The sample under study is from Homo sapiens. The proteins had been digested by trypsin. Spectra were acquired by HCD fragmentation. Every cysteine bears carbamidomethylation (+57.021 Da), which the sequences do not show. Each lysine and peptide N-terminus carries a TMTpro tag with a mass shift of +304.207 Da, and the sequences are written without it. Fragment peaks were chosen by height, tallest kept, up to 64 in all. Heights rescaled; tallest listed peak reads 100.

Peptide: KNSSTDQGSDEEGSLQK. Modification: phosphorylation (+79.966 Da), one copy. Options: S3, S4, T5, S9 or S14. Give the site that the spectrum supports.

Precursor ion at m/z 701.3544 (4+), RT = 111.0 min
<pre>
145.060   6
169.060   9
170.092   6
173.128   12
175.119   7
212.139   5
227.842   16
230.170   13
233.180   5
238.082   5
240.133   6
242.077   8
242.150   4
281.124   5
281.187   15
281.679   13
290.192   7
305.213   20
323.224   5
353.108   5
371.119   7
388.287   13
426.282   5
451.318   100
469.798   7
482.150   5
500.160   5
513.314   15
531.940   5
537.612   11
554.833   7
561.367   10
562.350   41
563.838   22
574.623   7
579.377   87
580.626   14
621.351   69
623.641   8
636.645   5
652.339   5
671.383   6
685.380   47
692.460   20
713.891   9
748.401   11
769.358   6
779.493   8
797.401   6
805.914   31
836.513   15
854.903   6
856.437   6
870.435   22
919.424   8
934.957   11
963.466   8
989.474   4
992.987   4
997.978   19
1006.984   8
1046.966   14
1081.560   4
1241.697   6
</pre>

b5^2 at 563.838, b6^2 at 621.351 and b7^2 at 685.380 can be explained by S9 but not by T5. Compatible with b5^2 at 563.838, b6^2 at 621.351 and b7^2 at 685.380: S9. Not compatible: S4. The observation of y4 at 779.493, y5 at 836.513 and b11^2 at 919.424 is consistent with S9 and inconsistent with S14. The peptide is KNSSTDQGS[+79.9663]DEEGSLQK; the site is S9.

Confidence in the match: almost certain, 99%
Fragment ions: 145.06 [int GS] | 242.15 [int LQ] | 281.68 [y2-NH3^2] | 290.19 [y2^2] | 305.21 [intact tag] | 426.28 [b2^2] | 451.32 [y1] | 469.80 [b3^2] | 513.31 [b4^2] | 554.83 [b5-H2O^2] | 561.37 [y2-H2O] | 562.35 [y2-NH3] | 563.84 [b5^2] | 579.38 [y2] | 621.35 [b6^2] | 685.38 [b7^2] | 692.46 [y3] | 713.89 [b8^2] | 748.40 [b9-H3PO4^2] | 779.49 [y4] | 805.91 [b10-H3PO4^2] | 836.51 [y5] | 854.90 [b10^2] | 870.44 [b11-H3PO4^2] | 919.42 [b11^2] | 934.96 [b12-H3PO4^2] | 963.47 [b13-H3PO4^2] | 1006.98 [b14-H3PO4^2] | 1046.97 [b14-H2O^2] | 1241.70 [b6]